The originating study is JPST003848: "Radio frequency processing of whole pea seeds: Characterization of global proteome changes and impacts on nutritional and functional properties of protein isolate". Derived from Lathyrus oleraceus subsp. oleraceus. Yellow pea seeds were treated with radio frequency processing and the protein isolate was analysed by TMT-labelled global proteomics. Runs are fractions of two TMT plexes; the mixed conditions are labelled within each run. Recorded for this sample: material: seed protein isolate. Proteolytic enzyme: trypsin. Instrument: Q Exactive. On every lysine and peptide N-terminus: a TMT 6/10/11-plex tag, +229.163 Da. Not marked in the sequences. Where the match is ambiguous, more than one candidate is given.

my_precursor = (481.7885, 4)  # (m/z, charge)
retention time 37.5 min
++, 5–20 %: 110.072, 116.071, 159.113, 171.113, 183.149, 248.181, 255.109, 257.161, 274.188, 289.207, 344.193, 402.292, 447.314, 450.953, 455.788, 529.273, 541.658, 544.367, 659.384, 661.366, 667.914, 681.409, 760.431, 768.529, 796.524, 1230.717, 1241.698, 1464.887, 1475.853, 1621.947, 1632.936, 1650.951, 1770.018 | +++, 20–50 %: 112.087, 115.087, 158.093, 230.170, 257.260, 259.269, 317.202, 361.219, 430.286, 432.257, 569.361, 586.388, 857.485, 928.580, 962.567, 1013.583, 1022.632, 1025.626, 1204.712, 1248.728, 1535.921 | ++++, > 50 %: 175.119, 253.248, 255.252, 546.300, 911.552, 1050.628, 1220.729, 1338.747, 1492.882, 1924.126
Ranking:
- SIRPLDRPTINASVR - 0.99
Mods: only the fixed ones
Chemical formula: C80[13C]4H147N26[15N]O24
Calculated mass: 1923.1217 Da
Matched intensity: 62%
Cleavages seen: 14 of 14
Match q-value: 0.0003
Neutral mass: 1923.125 Da
Annotated peaks: {"b6": 911.552, "y1": 175.119, "y12": 1338.747, "b11": 1492.882, "precursor": 1924.126, "b7-NH3": 1050.628, "y5": 546.300, "b1": 317.202, "b9-NH3": 1248.728, "tag ion": 230.170, "y8": 857.485, "imm. R-NH3": 112.087, "b3": 586.388, "b3-NH3": 569.361, "precursor(2+)": 962.567, "y9": 1013.583, "y4": 432.257, "y1-NH3": 158.093, "b2": 430.286, "y3": 361.219, "y6": 659.384, "y5-NH3": 529.273, "b13-H2O": 1632.936, "y11": 1241.698, "y7": 760.431, "y2-NH3": 257.161, "a2": 402.292, "b13": 1650.951, "b11-NH3": 1475.853, "a11": 1464.887, "a5": 768.529, "b5": 796.524, "a1": 289.207, "y2": 274.188, "b10-NH3(2+)": 681.409, "y3-NH3": 344.193, "y12-NH3(2+)": 661.366}